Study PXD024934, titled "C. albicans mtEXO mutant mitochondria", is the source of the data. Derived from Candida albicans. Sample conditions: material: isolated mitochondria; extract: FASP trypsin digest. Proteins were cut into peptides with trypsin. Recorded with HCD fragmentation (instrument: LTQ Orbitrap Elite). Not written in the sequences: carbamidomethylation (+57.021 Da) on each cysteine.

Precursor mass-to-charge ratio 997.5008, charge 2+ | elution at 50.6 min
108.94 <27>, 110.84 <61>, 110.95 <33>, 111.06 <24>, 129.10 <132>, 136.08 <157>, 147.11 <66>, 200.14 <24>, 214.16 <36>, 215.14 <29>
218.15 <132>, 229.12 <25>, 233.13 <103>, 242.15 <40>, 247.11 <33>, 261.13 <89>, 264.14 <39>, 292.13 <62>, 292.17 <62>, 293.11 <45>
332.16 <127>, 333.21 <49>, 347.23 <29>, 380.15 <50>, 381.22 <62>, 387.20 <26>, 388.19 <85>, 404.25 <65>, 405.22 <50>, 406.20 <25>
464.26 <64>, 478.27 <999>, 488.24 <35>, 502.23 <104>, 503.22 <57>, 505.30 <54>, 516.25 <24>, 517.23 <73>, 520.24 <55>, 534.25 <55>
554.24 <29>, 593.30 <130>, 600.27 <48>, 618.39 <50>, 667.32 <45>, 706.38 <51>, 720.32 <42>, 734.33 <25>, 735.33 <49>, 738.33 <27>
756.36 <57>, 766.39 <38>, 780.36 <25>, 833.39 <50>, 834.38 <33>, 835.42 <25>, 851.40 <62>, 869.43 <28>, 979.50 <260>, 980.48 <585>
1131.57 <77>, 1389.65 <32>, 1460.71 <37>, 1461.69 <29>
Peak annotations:
mz,ion
147.11,y1
1131.57,y11
1389.65,y13
1460.71,y14
406.20,b3
129.10,y1-18
388.19,b3-18
215.14,a2
136.08,immonium Y
Leading candidate: EIYKAEEPEGLTNQSASK
Match confidence: 0.90
Calculated mass: 1992.9640 Da
Precursor error: +11.5 ppm
Backbone bonds with an ion: 5 of 17
Protein match: Uncharacterized protein (CAALFM_C111200WA, A0A1D8PF42)
Location: 1954-1971
Species: Candida albicans
Measured neutral mass: 1992.987 Da
Stretches of unproven order: E1-Y3, P8-S17